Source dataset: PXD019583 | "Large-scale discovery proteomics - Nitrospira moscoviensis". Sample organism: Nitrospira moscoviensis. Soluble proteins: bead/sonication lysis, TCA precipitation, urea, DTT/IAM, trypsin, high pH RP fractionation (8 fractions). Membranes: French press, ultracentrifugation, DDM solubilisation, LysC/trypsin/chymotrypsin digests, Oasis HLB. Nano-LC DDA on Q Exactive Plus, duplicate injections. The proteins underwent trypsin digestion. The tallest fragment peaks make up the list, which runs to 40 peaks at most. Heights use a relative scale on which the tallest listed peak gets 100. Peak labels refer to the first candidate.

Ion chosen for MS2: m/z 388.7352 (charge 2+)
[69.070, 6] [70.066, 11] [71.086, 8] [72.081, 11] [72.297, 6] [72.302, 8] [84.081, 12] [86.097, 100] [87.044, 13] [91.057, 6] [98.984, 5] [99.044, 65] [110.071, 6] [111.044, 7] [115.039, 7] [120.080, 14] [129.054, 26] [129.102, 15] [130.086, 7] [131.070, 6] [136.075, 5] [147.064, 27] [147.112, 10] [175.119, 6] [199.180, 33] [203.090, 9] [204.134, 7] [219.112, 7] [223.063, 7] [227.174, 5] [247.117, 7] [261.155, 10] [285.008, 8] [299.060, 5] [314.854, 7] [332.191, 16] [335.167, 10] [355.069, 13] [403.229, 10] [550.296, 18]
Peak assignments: 147.112 (y1) | 204.134 (y2) | 332.191 (y4) | 403.229 (y5) | 550.296 (y6) | 227.174 (b2) | 129.102 (y1-18) | 130.086 (y1-17) | 199.180 (a2) | 84.081 (immonium K-17) | 86.097 (immonium L/I) | 120.080 (immonium F)
Sequence: LIFAGAGK
Match confidence: 70%
Also possible: LIFAAGGK, 20%
The fragments do not clearly separate these candidates.